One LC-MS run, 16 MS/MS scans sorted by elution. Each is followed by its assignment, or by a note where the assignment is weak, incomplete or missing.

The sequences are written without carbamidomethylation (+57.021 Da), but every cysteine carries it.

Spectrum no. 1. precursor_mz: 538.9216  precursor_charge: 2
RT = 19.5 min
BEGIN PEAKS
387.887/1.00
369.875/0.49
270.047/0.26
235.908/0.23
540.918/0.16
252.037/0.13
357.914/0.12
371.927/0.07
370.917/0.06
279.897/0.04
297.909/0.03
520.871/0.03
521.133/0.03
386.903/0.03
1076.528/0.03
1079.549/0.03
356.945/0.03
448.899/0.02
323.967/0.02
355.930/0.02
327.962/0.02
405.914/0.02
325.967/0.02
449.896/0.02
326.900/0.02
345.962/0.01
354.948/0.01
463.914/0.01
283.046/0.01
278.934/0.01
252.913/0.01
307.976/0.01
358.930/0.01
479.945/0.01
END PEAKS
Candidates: not identified

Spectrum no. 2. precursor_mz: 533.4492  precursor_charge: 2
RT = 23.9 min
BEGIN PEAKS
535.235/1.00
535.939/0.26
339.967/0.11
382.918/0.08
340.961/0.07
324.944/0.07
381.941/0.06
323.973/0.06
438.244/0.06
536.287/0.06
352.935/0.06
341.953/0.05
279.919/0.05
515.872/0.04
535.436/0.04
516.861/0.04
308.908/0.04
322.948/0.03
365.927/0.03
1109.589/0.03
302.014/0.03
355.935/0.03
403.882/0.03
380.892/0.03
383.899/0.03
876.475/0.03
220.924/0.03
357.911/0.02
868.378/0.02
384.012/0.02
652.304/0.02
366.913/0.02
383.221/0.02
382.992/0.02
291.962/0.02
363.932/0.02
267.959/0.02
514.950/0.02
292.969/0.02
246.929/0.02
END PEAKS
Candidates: no reliable match

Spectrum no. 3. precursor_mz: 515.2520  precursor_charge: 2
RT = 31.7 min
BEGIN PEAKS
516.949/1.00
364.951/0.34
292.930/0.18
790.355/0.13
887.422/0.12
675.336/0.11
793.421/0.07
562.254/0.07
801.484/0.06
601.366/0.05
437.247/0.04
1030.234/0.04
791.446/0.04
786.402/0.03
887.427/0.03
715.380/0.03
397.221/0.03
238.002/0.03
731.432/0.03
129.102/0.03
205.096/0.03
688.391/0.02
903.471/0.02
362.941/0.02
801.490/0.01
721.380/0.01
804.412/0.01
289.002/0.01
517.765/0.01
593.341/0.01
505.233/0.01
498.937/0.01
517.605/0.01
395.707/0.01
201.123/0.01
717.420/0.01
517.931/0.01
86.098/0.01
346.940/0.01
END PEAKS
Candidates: unassigned

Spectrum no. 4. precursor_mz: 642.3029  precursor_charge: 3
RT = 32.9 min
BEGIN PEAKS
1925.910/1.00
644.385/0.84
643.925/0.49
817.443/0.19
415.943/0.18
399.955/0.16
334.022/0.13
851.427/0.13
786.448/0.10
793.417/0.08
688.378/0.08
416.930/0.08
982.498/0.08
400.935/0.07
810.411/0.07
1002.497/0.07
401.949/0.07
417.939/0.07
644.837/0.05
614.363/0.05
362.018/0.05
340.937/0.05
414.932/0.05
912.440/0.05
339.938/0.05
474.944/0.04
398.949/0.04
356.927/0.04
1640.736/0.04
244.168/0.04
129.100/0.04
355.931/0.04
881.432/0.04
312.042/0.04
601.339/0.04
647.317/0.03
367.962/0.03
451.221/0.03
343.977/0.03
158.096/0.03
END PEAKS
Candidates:
1. NAVDHGVETPEEREASGK: 60%
Annotation:
ion	m/z
y9	1002.50
y15	1640.74

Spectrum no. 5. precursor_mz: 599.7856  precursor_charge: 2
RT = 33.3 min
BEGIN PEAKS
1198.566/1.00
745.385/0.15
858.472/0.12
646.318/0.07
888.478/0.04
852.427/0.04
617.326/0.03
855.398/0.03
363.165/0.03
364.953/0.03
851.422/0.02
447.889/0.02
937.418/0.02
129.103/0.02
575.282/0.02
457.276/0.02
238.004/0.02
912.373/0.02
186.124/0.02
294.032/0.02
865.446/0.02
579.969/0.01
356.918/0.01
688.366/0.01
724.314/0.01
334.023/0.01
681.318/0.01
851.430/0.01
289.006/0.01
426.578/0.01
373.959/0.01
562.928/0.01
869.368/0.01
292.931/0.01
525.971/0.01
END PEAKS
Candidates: no confident match

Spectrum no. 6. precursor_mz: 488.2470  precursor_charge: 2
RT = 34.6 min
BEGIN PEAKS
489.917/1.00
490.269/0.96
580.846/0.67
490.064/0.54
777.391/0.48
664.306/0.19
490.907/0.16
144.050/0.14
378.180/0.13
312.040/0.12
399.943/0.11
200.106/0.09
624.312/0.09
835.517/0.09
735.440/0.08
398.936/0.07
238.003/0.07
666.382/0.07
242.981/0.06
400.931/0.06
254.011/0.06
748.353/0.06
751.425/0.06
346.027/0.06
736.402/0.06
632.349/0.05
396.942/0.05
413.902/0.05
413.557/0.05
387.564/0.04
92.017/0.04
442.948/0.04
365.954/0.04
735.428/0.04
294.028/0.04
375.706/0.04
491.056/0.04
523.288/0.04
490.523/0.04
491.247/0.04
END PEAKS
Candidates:
1. EGGIEPFAR: 25%
Annotation:
ion	m/z
y4	490.27

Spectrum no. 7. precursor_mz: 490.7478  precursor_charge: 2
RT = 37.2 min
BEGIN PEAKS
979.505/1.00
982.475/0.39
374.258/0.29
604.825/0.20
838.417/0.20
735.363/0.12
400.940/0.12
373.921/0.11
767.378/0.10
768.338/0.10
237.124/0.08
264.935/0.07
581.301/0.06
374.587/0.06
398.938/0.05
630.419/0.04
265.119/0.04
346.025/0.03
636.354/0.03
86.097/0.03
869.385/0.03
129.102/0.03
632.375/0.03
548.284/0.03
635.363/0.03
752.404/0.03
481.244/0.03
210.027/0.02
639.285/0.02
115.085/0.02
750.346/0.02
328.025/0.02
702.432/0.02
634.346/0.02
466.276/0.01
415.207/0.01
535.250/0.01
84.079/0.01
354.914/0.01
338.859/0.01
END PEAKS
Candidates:
1. AAAWDYKR: 80%
Annotation:
ion	m/z
y3	466.28
y4	581.30
y5	767.38
y6	838.42
y5-NH3	750.35
a2	115.09

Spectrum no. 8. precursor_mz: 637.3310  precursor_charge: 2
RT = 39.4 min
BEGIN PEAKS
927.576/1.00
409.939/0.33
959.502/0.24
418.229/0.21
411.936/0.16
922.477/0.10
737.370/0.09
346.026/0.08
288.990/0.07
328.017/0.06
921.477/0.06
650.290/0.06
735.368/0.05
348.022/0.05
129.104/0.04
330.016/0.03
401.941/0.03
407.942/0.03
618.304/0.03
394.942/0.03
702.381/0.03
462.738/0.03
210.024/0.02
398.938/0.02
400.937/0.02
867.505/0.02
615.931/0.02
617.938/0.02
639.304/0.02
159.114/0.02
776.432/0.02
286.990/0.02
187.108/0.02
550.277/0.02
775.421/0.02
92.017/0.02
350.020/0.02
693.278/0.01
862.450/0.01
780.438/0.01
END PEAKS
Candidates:
1. ADKPLVGTGMER: 65%
Annotation:
ion	m/z
y6	650.29
y8	862.45
y9	959.50
b11++	550.28

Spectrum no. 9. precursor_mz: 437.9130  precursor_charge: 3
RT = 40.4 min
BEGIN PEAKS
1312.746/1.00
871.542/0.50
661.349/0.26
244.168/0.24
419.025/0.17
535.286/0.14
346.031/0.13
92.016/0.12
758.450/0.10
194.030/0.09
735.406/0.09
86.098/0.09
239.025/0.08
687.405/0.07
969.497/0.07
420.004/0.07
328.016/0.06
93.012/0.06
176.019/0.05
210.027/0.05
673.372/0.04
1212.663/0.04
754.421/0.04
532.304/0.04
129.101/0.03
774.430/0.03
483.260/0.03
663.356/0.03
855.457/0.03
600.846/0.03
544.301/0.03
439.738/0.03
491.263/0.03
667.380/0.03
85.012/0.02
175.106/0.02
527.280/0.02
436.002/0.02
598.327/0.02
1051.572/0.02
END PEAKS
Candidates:
1. VNTSALKAPADPK: 60%
Annotation:
ion	m/z
y2	244.17
y5	527.28
y6	598.33
y12	1212.66
y1-H2O	129.10
Imm-L/I	86.10

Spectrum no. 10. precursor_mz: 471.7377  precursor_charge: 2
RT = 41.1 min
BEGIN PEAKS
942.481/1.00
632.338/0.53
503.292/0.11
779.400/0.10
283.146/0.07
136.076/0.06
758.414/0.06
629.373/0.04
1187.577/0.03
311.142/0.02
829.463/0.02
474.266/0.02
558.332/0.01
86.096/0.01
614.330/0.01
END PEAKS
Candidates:
1. YFEGTVAR: 90%
PTMs: none | Molecular formula: C43H63N11O13 | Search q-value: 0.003
Annotation:
ion	m/z
y5	503.29
y6	632.34
y7	779.40
b2	311.14
y6-H2O	614.33
a2	283.15
Imm-Y	136.08

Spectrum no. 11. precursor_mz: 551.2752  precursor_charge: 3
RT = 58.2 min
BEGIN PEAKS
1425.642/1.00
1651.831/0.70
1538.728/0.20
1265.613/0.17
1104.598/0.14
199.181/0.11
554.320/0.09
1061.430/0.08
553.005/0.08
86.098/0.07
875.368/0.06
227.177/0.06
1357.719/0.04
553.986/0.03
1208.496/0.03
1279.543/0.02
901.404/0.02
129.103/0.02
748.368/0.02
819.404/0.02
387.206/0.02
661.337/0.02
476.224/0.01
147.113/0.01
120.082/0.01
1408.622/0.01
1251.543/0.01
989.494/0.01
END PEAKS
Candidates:
1. LLCGGDRLTDGEFAK: 40%
2. LLCGGDRLTEGDFAK: 40%
The fragments do not clearly separate these candidates.
Annotation for the first candidate:
ion	m/z
y1	147.11
y12	1265.61
y13	1425.64
y14	1538.73
b2	227.18
b3	387.21
y1-H2O	129.10
y13-NH3	1408.62
a2	199.18
Imm-L/I	86.10
Imm-F	120.08

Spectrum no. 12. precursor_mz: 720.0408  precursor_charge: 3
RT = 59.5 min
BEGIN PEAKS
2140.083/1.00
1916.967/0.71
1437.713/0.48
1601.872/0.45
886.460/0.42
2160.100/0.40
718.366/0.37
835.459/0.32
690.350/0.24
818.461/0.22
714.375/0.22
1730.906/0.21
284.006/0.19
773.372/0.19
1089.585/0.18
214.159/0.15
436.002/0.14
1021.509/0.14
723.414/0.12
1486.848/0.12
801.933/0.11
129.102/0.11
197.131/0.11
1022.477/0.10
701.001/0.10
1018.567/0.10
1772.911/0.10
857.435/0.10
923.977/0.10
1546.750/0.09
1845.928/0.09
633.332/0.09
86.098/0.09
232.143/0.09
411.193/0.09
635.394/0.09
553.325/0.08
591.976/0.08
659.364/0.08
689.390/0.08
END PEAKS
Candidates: no reliable match

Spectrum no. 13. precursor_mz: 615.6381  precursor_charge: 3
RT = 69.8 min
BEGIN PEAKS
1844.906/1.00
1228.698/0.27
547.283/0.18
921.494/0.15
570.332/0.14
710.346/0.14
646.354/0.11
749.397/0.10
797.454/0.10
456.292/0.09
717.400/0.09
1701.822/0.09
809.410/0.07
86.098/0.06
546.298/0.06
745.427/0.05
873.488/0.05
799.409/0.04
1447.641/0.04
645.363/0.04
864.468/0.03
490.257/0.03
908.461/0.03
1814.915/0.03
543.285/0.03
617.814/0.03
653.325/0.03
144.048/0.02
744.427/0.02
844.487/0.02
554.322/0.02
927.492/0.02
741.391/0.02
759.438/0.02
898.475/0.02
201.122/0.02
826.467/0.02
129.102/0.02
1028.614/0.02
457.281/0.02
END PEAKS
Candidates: no reliable match

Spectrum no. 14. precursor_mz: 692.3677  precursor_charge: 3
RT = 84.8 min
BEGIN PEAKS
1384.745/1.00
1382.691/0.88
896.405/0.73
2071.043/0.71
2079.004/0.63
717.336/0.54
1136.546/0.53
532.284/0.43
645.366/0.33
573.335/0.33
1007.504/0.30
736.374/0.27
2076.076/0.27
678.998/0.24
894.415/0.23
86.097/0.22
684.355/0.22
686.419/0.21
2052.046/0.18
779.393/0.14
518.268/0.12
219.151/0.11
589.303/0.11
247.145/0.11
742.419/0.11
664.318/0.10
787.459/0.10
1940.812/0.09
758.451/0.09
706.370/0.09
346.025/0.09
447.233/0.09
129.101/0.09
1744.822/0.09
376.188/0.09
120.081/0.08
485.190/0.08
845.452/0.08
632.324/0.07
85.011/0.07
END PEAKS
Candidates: no reliable match
A peptide near this m/z would explain some peaks: VFELDFEENLK/2 at m/z 691.85, with b2 247.15, b3 376.19, y5 632.32, y6 779.39, y7 894.42, y8 1007.50, y9 1136.55

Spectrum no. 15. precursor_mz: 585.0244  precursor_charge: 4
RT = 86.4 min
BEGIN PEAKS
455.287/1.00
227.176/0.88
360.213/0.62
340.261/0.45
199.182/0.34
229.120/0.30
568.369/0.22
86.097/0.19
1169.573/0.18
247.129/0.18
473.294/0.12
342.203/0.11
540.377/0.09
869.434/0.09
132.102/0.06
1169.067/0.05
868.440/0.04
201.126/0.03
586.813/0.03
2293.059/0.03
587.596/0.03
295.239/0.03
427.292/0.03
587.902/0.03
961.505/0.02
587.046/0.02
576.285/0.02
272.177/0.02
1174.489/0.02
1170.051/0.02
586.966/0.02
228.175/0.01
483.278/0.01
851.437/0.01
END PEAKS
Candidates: no confident match

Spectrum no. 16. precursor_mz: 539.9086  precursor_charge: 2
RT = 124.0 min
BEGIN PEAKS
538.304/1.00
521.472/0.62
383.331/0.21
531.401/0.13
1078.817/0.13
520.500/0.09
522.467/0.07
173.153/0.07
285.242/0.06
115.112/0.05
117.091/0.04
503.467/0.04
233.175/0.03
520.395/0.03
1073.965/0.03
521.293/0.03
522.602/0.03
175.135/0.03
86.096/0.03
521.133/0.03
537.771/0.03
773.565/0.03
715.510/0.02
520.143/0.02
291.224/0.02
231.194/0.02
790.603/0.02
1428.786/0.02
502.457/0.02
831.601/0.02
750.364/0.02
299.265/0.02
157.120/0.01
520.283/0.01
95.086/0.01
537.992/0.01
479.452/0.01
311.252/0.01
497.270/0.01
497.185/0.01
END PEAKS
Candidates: unassigned

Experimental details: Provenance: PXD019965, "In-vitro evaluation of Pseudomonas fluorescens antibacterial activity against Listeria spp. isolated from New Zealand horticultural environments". Taxon: Pseudomonas fluorescens. Pseudomonas fluorescens isolates from an apple packhouse that inhibit Listeria on solid media were profiled by whole-cell lysate proteomics to compare secretion system proteins, especially the type VI secretion system, among strains. Four strains were analysed. Conditions of this sample: material: cells; medium: BHI broth; time: 24 h growth; extract: whole-cell lysate, tryptic digest. Proteins were cut into peptides with trypsin. Which instrument? TripleTOF 6600.